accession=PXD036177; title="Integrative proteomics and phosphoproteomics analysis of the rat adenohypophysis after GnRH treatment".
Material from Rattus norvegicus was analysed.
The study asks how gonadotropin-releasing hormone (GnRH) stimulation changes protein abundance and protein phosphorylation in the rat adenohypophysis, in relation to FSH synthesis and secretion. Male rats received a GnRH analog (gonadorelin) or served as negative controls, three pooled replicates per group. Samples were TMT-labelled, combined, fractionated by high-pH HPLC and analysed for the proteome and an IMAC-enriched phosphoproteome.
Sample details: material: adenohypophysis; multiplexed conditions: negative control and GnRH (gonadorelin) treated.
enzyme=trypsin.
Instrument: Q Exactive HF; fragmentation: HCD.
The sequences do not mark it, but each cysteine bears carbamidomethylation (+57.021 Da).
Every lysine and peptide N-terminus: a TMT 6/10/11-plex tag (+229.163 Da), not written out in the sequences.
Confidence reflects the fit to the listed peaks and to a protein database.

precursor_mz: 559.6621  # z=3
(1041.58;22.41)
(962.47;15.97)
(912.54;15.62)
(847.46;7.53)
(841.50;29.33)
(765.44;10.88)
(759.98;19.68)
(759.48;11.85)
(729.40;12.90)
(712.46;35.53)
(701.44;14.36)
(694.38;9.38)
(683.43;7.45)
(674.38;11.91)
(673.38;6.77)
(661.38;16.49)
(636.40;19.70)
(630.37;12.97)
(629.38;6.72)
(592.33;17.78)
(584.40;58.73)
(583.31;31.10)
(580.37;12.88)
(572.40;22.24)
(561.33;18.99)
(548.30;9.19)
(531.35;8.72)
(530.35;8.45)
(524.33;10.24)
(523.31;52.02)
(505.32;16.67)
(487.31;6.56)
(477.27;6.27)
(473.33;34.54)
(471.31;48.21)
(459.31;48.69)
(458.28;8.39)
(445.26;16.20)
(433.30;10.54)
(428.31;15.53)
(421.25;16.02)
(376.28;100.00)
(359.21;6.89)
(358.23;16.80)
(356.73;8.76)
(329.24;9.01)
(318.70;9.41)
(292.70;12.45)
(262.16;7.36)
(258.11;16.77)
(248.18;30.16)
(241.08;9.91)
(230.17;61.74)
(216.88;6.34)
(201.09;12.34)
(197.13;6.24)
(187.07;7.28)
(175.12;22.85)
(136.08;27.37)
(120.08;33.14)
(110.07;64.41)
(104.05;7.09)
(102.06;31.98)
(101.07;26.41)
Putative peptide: QLLQEAEIM(+15.99)K
Probability: 0.99
Formula: C68[13C]8H131N15[15N]2O22S | Calculated monoisotopic mass: 1675.9584 Da | Explained intensity: 49% | Protein match: Melanoma inhibitory activity protein 2 (Mia2, A0A8I5ZSK4) | Location: 828-837 | Protein's organism: Rattus norvegicus | Precursor neutral mass: 1675.964 Da | Residues whose order the peaks leave open: none
Fragment assignments:
imm Q: 101.07
imm E: 102.06
imm M: 104.05
whole tag: 230.17
y2^2: 262.16
y3^2: 318.70
b1: 358.23
y1: 376.28
y2-CH4SO: 459.31
b2: 471.31
y2: 523.31
y3-CH4SO: 572.40
b3: 584.40
y3: 636.40
y4-CH4SO: 701.44
b4: 712.46
y4: 765.44
b5: 841.50
b6: 912.54
b7: 1041.58